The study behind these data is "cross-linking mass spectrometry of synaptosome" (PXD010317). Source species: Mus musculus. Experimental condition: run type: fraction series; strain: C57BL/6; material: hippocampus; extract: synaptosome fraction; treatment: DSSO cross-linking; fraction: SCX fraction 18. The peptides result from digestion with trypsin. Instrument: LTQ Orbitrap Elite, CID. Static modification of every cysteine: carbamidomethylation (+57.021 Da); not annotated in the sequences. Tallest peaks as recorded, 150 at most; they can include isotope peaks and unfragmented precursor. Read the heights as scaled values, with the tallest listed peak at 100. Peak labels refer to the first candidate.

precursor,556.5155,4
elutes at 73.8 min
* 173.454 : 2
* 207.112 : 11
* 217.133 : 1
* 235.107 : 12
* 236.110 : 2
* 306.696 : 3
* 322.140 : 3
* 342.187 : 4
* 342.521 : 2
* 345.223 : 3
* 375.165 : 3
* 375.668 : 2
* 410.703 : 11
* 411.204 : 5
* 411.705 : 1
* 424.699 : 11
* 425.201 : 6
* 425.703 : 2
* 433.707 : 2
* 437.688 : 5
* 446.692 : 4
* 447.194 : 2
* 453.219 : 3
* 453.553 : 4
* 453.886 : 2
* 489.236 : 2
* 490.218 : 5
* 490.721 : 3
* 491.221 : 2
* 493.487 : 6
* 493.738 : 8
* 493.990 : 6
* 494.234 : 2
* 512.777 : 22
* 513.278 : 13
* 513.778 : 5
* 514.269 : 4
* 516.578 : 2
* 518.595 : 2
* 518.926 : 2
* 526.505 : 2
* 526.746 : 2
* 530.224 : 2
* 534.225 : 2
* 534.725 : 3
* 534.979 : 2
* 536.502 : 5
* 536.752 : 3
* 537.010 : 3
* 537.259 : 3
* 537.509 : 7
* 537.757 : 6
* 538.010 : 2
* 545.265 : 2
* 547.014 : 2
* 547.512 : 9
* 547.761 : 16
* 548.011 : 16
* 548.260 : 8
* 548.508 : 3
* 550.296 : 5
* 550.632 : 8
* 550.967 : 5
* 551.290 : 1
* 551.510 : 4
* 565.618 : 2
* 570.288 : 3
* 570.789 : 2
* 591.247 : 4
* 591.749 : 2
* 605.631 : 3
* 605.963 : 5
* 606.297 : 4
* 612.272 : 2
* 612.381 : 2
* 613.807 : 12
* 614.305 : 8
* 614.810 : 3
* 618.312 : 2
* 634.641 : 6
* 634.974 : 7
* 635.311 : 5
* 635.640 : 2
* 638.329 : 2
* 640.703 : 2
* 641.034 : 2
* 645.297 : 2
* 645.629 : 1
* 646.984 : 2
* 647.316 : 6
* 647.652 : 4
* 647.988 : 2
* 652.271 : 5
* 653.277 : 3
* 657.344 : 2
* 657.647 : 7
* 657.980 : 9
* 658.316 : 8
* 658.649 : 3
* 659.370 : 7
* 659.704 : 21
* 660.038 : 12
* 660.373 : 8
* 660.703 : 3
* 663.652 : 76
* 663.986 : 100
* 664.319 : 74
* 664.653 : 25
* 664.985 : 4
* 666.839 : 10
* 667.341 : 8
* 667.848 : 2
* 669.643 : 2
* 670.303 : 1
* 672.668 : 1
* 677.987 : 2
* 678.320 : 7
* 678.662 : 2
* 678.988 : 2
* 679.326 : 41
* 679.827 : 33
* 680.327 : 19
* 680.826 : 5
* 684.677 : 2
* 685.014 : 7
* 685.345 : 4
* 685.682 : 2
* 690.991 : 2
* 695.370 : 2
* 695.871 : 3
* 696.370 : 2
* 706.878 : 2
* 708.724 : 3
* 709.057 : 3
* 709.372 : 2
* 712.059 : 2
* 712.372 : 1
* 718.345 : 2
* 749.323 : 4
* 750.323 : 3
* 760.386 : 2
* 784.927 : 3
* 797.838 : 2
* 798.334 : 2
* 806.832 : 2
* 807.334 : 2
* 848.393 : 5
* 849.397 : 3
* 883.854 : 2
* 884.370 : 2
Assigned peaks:
657.344,y5+
512.777,y8++
342.187,y8+++
570.288,y9++
613.807,y10++
679.326,y11++
453.219,y11+++
518.595,y13+++
605.631,y15+++
634.641,y16+++
663.652,y17+++
235.107,b2+
322.140,b3+
652.271,b6-H2O+
749.323,b7-H2O+
848.393,b8-H2O+
207.112,a2+
530.224,internal PVMSD
236.110,b2+ isotope
342.521,y8+++ isotope
453.553,y11+++ isotope
453.886,y11+++ 2nd isotope
513.278,y8++ isotope
513.778,y8++ 2nd isotope
518.926,y13+++ isotope
570.789,y9++ isotope
605.963,y15+++ isotope
606.297,y15+++ 2nd isotope
614.305,y10++ isotope
614.810,y10++ 2nd isotope
634.974,y16+++ isotope
635.311,y16+++ 2nd isotope
635.640,y16+++ 3rd isotope
653.277,b6-H2O+ isotope
663.986,y17+++ isotope
664.319,y17+++ 2nd isotope
664.653,y17+++ 3rd isotope
679.827,y11++ isotope
680.327,y11++ 2nd isotope
680.826,y11++ 3rd isotope
750.323,b7-H2O+ isotope
849.397,b8-H2O+ isotope
Candidate sequences:
1) AYSSFNPVMSDPNRPPCRK, 99%
Modified residues: only the fixed ones | Molecular formula: C95H147N29O29S2 | Monoisotopic mass: 2222.0361 Da | Precursor mass error: -1.4 ppm | Matched intensity: 55% | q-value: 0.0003 | Species: Mus musculus | Measured neutral mass: 2222.033 Da